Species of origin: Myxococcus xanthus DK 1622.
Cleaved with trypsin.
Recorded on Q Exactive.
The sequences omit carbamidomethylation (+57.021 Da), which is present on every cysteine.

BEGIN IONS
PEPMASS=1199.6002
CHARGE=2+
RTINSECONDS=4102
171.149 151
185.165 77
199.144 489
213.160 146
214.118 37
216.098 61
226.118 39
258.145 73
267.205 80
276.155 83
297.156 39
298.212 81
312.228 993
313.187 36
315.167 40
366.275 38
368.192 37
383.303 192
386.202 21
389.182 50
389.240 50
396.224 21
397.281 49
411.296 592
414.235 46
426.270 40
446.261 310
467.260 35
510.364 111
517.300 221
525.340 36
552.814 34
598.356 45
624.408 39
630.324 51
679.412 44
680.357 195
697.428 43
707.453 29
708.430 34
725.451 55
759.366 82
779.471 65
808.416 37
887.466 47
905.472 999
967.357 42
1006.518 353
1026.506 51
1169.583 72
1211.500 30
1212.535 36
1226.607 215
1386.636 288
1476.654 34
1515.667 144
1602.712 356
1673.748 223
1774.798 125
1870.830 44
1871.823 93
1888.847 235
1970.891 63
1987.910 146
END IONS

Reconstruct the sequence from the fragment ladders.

Precursor at m/z 1199.6002 and 2+, hence neutral mass 2397.186 Da.

y series (read from the C-terminus; start 19.018, water plus a proton):
y2 276.155: +257.137 = maybe E + K, or R + T; order not shown
y3 389.240: +113.085 = L/I
y4 446.261: +57.021 = G
y5 517.300: +71.039 = A
y6 680.357: +163.057 = Y
y7 808.416: +128.059 = Q
y8 905.472: +97.056 = P
y9 1006.518: +101.046 = T
y10 1169.583: +163.065 = Y
y11 1226.607: +57.024 = G
y12 1386.636: +160.029 = C(+57.02)
y13 1515.667: +129.031 = E
y14 1602.712: +87.045 = S
y15 1673.748: +71.036 = A
y16 1774.798: +101.050 = T
y17 1888.847: +114.049 = N
y18 1987.910: +99.063 = V
Difference between MH+ and the last y ion: 410.28 = a gap, not read here

Stepping through the b ions from the N-terminus, beginning from a proton (1.007):
b2 199.144: +198.137 = a gap consistent with V + V
b3 312.228: +113.084 = L/I
b4 411.296: +99.068 = V
b5 510.364: +99.068 = V
b6 624.408: +114.044 = N
b7 725.451: +101.043 = T

Partial sequence: <198.137>LVVNTASECGYTPQYAGL<257.137>. Read L as L or I.

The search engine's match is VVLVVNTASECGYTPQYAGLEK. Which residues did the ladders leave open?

198.137 Da is VV, whose residues add up to 198.137.
257.137 Da is EK, whose residues add up to 257.138.
Calculated mass 2397.189 Da; observed 2397.186 Da.

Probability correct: 99%
What each peak is:
m/z 171.149: a2
m/z 185.165: VL-CO internal
m/z 199.144: b2
m/z 213.160: VL internal
m/z 214.118: VN internal
m/z 216.098: NT internal
m/z 226.118: PQ internal
m/z 258.145: y2-H2O
m/z 276.155: y2
m/z 297.156: VNT-H2O internal
m/z 312.228: b3
m/z 313.187: VVN internal
m/z 315.167: VNT internal
m/z 383.303: a4
m/z 386.202: VNTA internal
m/z 389.182: PQY internal
m/z 389.240: y3
m/z 411.296: b4
m/z 414.235: VVNT internal
m/z 426.270: LVVN internal
m/z 446.261: y4
m/z 510.364: b5
m/z 517.300: y5
m/z 624.408: b6
m/z 630.324: PQYAGL internal
m/z 680.357: y6
m/z 708.430: b7-NH3
m/z 725.451: b7
m/z 779.471: b8-NH3
m/z 808.416: y7
m/z 887.466: y8-H2O
m/z 905.472: y8
m/z 1006.518: y9
m/z 1169.583: y10
m/z 1226.607: y11
m/z 1386.636: y12
m/z 1515.667: y13
m/z 1602.712: y14
m/z 1673.748: y15
m/z 1774.798: y16
m/z 1870.830: y17-H2O
m/z 1871.823: y17-NH3
m/z 1888.847: y17
m/z 1970.891: y18-NH3
m/z 1987.910: y18